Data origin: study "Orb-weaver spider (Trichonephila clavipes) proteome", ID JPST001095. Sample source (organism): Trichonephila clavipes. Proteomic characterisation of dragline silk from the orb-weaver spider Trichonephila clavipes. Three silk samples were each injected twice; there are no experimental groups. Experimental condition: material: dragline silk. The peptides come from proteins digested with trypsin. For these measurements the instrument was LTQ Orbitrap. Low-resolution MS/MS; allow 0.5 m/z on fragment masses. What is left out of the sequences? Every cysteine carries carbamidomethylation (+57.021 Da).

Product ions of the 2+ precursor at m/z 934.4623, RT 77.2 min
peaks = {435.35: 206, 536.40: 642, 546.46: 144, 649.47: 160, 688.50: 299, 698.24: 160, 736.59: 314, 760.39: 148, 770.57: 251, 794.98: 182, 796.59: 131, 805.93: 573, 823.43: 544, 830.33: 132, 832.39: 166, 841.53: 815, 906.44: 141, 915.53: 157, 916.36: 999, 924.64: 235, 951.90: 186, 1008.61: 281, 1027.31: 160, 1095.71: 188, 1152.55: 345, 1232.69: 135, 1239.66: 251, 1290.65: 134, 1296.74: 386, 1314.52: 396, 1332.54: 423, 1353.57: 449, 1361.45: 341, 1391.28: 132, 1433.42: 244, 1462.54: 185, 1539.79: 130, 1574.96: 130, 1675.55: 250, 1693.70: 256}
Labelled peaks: {"435.35": "y3", "536.40": "y4", "649.47": "y5", "688.50": "a9", "698.24": "b9-H2O", "736.59": "y6", "770.57": "y17++", "805.93": "y18++", "823.43": "y7", "832.39": "a11 or y19-H2O++", "841.53": "y19++", "1008.61": "y10", "1027.31": "b14-H2O", "1095.71": "y11", "1152.55": "y12", "1239.66": "y13", "1296.74": "y14", "1314.52": "b17-H2O", "1332.54": "b17", "1353.57": "y15", "1539.79": "y17", "1693.70": "b20"}
Top hit: SVAAGEGGSGSGGASSITFIR
Chance of being right: 99%
Modifications: none
Calculated monoisotopic mass: 1866.9072 Da
Mass error: +1.5 ppm
Backbone bonds with an ion: 15 of 20
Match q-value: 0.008
Protein: Major ampullate spidroin 3B variant 3 (MaSp3B3, A0A8X6WIM3)
Species: Trichonephila clavipes
Observed mass: 1866.910 Da
Order not shown by the fragments: S1-V2, G5-E6, G12-A14, F19-I20